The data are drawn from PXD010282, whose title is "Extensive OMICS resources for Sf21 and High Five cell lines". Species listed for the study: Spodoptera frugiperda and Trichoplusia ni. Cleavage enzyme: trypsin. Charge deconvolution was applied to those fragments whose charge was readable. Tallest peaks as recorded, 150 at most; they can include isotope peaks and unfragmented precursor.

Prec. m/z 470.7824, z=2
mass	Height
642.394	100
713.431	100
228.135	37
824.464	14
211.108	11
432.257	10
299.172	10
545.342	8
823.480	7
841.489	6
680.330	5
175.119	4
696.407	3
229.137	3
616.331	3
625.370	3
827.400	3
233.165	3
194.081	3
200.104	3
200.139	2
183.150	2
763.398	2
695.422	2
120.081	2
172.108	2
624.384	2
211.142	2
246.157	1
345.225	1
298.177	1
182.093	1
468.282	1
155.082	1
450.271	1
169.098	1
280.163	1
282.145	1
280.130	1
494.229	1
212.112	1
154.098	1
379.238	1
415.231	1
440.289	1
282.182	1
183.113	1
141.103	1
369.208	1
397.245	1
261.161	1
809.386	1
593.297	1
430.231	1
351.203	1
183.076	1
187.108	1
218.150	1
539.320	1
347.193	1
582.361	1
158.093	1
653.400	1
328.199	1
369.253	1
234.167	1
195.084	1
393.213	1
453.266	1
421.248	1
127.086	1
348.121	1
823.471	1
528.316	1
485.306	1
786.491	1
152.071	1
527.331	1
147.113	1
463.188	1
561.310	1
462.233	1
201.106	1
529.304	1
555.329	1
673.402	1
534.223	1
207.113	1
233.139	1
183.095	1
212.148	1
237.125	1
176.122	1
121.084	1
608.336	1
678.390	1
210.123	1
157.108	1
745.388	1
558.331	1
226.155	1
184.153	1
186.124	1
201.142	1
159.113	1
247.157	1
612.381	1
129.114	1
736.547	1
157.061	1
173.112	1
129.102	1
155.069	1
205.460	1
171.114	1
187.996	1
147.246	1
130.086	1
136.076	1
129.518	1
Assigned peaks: 642.394 (y6), 713.431 (y7), 228.135 (b2), 824.464 (y8-NH3), 211.108 (b2-NH3), 432.257 (y4), 299.172 (b3), 545.342 (y5), 823.480 (y8-H2O), 841.489 (y8), 175.119 (y1), 696.407 (y7-NH3), 229.137 (b2 isotope), 625.370 (y6-NH3), 200.104 (int(QA)), 200.139 (a2), 172.108 (int(QA-CO)), 624.384 (y6-H2O), 246.157 (y2), 345.225 (y3), 298.177 (int(PLS)), 468.282 (int(PLSVA)), 169.098 (int(AP)), 282.145 (b3-NH3), 212.112 (b2-NH3 isotope), 415.231 (y4-NH3), 282.182 (int(APL)), 141.103 (int(AP-CO)), 397.245 (int(PLSV)), 187.108 (int(SV)), 158.093 (y1-NH3), 328.199 (y3-NH3), 421.248 (y8++), 528.316 (y5-NH3), 527.331 (y5-H2O), 201.106 (int(QA) isotope), 176.122 (y1 isotope), 678.390 (b7-NH3), 210.123 (b2-H2O), 157.108 (y1-H2O), 201.142 (a2 isotope), 159.113 (int(SV-CO)), 129.114 (imm R), 173.112 (int(QA-CO) isotope), 171.114 (int(VA))
Interpretation: VQAPLSVAR
Probability: 0.99
Chemical formula: C41H73N13O12
Calculated monoisotopic mass: 939.5502 Da
Explained intensity: 88%
Bonds covered: 8 of 8
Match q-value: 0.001
Neutral mass: 939.550 Da